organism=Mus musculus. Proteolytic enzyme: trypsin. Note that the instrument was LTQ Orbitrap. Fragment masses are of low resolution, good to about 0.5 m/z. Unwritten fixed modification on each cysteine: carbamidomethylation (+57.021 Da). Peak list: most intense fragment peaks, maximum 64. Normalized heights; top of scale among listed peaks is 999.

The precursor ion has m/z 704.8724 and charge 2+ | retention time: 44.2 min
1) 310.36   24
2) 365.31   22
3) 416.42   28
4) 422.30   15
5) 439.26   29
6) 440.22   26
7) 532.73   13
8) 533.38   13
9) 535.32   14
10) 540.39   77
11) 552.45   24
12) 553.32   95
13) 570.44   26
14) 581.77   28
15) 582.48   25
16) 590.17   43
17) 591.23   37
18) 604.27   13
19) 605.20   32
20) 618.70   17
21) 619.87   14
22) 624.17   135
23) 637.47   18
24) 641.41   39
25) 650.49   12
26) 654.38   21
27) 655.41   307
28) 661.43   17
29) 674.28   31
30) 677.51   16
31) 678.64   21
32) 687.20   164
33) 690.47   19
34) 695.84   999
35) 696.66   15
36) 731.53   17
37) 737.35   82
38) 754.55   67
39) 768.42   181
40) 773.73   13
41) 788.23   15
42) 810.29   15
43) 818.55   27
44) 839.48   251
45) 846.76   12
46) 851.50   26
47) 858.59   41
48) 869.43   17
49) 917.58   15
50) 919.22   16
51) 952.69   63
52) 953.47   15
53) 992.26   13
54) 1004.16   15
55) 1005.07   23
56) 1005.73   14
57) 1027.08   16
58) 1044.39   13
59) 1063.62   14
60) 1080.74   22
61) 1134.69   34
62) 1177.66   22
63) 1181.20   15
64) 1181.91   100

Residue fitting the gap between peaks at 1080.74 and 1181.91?
Here the gap is 101.17, a match for threonine (T) with its residue mass of 101.05.

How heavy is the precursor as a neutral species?
By the relation M = (m/z − 1.00728) × 2, M is 1407.730 Da.

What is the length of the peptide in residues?
A total of 12 residues.

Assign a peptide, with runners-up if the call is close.
QVTQLAIDTEER[+6.0201] (very high, 99%)

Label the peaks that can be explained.
y2 +ER[+6.0201] (310.36), y4 +TE (540.39), y5 +D (655.41), y6 +I (768.42), y7 +A (839.48), y9 +QL (1080.74), y10 +T (1181.91), b5 (570.44), b6 +A (641.41), b7 +I (754.55), b5-H2O (552.45), b5-NH3 (553.32), b8-H2O (851.50), parent-H2O++ (695.84)

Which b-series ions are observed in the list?
b5, b6 and b7.

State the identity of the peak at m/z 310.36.
The peak at m/z 310.36 belongs to y2, i.e. the last 2 residues (ER), charge 1+.